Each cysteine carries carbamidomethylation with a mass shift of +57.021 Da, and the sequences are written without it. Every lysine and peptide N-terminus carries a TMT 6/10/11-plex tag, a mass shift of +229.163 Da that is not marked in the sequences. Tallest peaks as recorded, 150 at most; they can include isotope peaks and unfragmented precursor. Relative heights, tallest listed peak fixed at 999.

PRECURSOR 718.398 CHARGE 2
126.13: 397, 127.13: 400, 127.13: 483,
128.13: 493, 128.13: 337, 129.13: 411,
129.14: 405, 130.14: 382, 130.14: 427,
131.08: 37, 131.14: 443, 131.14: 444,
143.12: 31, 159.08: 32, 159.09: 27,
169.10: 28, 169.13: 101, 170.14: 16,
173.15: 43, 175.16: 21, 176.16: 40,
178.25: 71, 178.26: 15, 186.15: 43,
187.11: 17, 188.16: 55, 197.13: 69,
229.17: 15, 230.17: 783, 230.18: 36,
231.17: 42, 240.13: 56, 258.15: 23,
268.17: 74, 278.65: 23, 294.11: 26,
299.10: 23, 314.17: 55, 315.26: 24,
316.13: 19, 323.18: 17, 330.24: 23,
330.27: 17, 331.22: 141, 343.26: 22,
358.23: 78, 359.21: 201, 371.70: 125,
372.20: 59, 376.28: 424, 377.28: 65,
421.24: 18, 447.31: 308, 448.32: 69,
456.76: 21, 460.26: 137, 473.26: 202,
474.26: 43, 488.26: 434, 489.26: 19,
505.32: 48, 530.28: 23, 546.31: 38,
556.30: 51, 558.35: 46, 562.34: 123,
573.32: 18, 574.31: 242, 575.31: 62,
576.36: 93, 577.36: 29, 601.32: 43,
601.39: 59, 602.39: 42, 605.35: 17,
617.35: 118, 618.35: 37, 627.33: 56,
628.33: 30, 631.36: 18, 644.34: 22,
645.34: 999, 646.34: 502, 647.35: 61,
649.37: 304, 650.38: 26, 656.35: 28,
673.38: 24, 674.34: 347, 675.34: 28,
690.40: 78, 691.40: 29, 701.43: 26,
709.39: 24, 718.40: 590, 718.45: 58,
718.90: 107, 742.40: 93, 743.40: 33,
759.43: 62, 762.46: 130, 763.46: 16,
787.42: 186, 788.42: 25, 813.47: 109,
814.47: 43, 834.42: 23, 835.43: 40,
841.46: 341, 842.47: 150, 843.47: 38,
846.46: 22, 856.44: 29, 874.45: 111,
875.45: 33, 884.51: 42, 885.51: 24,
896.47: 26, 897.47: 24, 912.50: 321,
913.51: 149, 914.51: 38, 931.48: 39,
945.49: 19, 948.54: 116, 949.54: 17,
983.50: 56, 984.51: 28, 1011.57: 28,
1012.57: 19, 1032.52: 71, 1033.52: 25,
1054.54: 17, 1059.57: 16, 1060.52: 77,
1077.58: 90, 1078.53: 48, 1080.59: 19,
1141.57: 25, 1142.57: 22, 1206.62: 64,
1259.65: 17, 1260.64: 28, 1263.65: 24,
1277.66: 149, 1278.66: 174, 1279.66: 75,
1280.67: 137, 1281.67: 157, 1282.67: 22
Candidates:
  EEWISGEK: 0.99
Modified residues: only the fixed ones; Molecular formula: C59[13C]8H104N12[15N]2O20; Theoretical neutral mass: 1434.7760 Da; Explained intensity: 57%; Backbone bonds with an ion: 7 of 7
Explained peaks: 230.17 intact tag | 718.40 parent++ | 128.13 reporter | 127.13 reporter | 131.14 reporter | 131.14 reporter | 488.26 b(2) | 130.14 reporter | 376.28 y(1) | 129.13 reporter | 129.14 reporter | 127.13 reporter | 126.13 reporter | 130.14 reporter | 674.34 b(3) | 128.13 reporter | 649.37 y(4) | 359.21 b(1) | 787.42 b(4) | 331.22 a(1) | 460.26 a(2) | 762.46 y(5) | 562.34 y(3) | 948.54 y(6) | 874.45 b(5) | 718.90 parent++ iso1 | 1077.58 y(7) | 1060.52 b(7) | 1032.52 a(7) | 377.28 y(1) iso1 | 759.43 a(4) | 240.13 internal-ISG-H2O | 505.32 y(2) | 231.17 intact tag iso1 | 931.48 b(6) | 875.45 b(5) iso1 | 856.44 b(5)-H2O | 675.34 b(3) iso1 | 159.09 immonium W | 650.38 y(4) iso1 | 788.42 b(4) iso1 | 1033.52 a(7) iso1 | 709.39 parent-H2O++ | 258.15 internal-ISG | 846.46 a(5) | 489.26 b(2) iso1 | 631.36 y(4)-H2O | 949.54 y(6) iso1 | 763.46 y(5) iso1 | 1059.57 y(7)-H2O

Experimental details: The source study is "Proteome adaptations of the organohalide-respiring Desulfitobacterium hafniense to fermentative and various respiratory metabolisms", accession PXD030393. In terms of species, the sample is from Desulfitobacterium hafniense DCB-2. Proteolytic enzyme: trypsin. Data were collected with HCD fragmentation on Orbitrap Fusion Lumos.